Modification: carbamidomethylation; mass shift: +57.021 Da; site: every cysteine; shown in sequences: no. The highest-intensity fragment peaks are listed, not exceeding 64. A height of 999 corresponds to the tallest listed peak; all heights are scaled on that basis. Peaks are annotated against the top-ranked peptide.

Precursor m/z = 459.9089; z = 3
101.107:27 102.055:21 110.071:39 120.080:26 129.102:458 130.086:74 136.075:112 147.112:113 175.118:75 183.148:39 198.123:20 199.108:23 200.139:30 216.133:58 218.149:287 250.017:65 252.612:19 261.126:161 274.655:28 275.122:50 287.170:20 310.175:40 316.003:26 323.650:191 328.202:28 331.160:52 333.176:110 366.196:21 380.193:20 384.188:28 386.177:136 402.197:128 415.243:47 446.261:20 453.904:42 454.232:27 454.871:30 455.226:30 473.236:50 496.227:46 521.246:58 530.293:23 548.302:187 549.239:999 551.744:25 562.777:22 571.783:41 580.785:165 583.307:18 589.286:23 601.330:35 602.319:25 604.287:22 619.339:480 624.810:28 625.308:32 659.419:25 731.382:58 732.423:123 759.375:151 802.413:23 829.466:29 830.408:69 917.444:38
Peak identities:
mz,ion
147.112,y(1)
218.149,y(2)
333.176,y(3)
548.302,y(5)
274.655,y(5)^2+
619.339,y(6)
310.175,y(6)^2+
732.423,y(7)
415.243,y(8)^2+
386.177,b(3)
549.239,b(4)
275.122,b(4)^2+
323.650,b(5)^2+
759.375,b(6)
380.193,b(6)^2+
830.408,b(7)
917.444,b(8)
580.785,b(10)^2+
129.102,y(1)-H2O
130.086,y(1)-NH3
200.139,y(2)-H2O
530.293,y(5)-H2O
601.330,y(6)-H2O
571.783,b(10)-H2O^2+
521.246,a(4)
731.382,a(6)
802.413,a(7)
453.904,p-H2O^3+
454.232,p-NH3^3+
198.123,int(SK-H2O)
216.133,int(SK)
287.170,int(ASK)
331.160,int(SKD)
402.197,int(ASKD)
101.107,K immonium
136.075,Y immonium
Best match: NRDYPLASKDAK [very high]
Mods: none
Chemical formula: C59H96N18O20
Share of listed intensity explained: 82%
Bonds covered: 9 of 11
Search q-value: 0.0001
Neutral mass: 1376.705 Da
Residues whose order the peaks leave open: N1-D3

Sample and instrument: Species listed for the study: Homo sapiens and Mus musculus. The protease here was trypsin. The spectra were recorded on Q Exactive.